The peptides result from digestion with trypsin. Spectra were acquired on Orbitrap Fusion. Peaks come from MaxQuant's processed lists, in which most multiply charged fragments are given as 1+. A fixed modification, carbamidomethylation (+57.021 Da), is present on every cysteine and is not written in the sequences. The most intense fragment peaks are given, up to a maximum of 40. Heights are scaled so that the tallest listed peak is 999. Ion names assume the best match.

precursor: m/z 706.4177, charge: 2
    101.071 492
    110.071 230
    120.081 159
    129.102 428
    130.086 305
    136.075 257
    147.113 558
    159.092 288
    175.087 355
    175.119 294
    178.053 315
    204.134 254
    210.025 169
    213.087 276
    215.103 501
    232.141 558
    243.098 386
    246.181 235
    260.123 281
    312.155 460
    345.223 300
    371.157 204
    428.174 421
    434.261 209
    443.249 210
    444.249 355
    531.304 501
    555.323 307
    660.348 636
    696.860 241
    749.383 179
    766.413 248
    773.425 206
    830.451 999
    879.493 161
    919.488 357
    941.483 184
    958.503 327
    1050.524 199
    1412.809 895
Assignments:
y1	147.113
y2	246.181
y4	434.261
b5	555.323
b7	766.413
b8	879.493
y1-H2O	129.102
y1-NH3	130.086
b7-NH3	749.383
Leading candidate: RADLVPNLVSTVK
Posterior probability: 99%
Not ruled out: nothing close
Calculated monoisotopic mass: 1410.8195 Da | Precursor error: +1.0 ppm | Explained intensity: 19% | Cleavages seen: 6 of 12 | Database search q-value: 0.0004 | Order not fixed by the main ion series: R1-V5, P6-N7, S10-T11